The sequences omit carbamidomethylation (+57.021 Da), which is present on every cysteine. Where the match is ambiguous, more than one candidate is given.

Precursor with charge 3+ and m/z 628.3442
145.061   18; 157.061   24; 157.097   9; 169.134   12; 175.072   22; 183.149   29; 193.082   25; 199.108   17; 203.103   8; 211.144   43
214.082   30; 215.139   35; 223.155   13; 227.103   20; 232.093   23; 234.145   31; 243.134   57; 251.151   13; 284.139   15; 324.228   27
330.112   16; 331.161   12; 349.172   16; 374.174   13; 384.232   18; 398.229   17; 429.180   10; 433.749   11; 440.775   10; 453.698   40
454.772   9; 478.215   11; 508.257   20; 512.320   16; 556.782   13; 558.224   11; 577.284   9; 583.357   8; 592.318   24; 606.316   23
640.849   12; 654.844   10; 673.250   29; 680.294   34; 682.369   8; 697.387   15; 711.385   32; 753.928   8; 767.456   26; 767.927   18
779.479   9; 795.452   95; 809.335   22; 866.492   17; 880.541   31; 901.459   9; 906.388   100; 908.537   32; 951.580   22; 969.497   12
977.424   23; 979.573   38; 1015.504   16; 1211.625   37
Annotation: 193.082 y2 +SS, 349.172 y4 +VG, 243.134 b2 +LE, 374.174 b3 +M, 901.459 b7, 1015.504 b8 +N, 508.257 b8++, 556.782 b9++ +P, 1211.625 b10 +V, 606.316 b10++, 654.844 b11++ +P, 711.385 b12++ +L, 767.927 b13++ +I, 175.072 y2-H2O, 232.093 y3-H2O, 331.161 y4-H2O, 215.139 a2, 324.228 internal-PLI
Top candidate: LEMYKVHNPVPLIVGSS
Est. probability: 0.99
Mass error: +4.5 ppm | Explained intensity: 28% | Bonds covered: 10 of 16 | Residues the ladder does not order: L1-E2, Y4-H7, V14-G15

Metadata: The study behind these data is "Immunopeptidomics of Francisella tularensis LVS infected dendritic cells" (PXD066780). No digest: the peptides were measured without adding a protease. The instrument was Q Exactive.